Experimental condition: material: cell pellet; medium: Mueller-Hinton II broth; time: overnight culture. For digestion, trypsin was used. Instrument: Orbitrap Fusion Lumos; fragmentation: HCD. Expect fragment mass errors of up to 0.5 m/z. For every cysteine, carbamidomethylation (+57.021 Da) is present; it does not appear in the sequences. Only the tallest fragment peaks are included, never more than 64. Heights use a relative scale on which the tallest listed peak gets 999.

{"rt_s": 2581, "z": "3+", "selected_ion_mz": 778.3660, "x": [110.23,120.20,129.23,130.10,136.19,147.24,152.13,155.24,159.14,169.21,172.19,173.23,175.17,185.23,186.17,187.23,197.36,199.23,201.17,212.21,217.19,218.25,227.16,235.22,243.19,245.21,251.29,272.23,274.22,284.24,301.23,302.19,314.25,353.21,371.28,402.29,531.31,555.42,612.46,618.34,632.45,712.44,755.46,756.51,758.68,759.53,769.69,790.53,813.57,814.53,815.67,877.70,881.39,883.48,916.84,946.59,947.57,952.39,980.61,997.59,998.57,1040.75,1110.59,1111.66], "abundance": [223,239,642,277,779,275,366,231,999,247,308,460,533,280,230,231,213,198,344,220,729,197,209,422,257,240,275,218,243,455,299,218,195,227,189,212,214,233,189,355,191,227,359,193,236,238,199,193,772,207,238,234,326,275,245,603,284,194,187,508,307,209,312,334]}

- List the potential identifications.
  MIWNYAGNCLINQHSEINR (0.99)

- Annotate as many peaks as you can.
  - H immonium, 110.23
- Y immonium, 136.19
- W immonium, 159.14
- y_1, 175.17
- a_2, 217.19
- b_2-H2O, 227.16
- b_2, 245.21
- y_3, 402.29
- y_4, 531.31
- b_10(2+) or y_10(2+), 612.46
- y_5, 618.34
- y_6, 755.46
- y_6 13C, 756.51
- y_14(2+), 813.57
- y_7, 883.48
- y_8, 997.59
- y_8 13C, 998.57
- y_9, 1110.59

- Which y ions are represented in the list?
  y1, y3, y4, y5, y6, y7, y8, y9 and y14.

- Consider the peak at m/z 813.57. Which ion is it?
  Ion: y_14(2+). m/z: 813.57. Corresponds to the last 14 residues (AGNCLINQHSEINR), charge 2+.